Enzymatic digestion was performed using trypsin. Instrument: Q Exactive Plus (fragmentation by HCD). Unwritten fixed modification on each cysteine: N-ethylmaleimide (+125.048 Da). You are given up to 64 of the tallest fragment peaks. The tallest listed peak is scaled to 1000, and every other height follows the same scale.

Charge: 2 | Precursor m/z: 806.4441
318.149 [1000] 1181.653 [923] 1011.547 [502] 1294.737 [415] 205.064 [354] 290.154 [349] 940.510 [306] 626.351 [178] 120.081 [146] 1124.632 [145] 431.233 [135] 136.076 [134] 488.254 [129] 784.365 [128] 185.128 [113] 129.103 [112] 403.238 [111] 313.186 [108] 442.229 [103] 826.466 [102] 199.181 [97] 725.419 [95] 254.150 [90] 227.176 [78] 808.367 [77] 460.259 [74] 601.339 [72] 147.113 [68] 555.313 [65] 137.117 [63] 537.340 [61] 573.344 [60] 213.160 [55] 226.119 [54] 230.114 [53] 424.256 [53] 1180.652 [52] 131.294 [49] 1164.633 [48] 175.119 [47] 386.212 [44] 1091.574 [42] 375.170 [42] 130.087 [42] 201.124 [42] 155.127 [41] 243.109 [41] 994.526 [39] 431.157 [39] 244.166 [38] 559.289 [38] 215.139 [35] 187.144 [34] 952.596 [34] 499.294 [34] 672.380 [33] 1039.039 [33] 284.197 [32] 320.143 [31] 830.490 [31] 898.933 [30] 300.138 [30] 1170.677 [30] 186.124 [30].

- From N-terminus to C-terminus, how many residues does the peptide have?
  16 amino acid residues.

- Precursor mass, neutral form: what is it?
  Multiplying (m/z − 1.00728) by 2 gives a neutral mass of 1610.874 Da.

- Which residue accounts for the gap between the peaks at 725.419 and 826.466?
  With a residue mass of 101.048, threonine (T) matches the gap of 101.047.

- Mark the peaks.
  y1 at 185.128, y3 at 313.186, y4 at 442.229, y5 at 555.313, y6 at 626.351, y7 at 725.419, y8 at 826.466, y9 at 940.510, y10 at 1011.547, y11 at 1124.632, y12 at 1181.653, y13 at 1294.737, b2 at 205.064, b3 at 318.149, b4 at 431.233, b5 at 488.254, b6 at 601.339, b7 at 672.380, y10-NH3 at 994.526, y12-NH3 at 1164.633, b3-CH4SO at 254.150, b3-H2O at 300.138, b5-CH4SO at 424.256, b6-CH4SO at 537.340, a3 at 290.154, a4 at 403.238, a5 at 460.259, a6 at 573.344, int. LI-CO at 199.181, int. TV at 201.124, int. LI at 227.176, int. GLI at 284.197

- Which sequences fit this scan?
  M[Oxidation]GLIGLANTVAIEGAR[Label:13C(6)15N(4)]
Conf.: 99%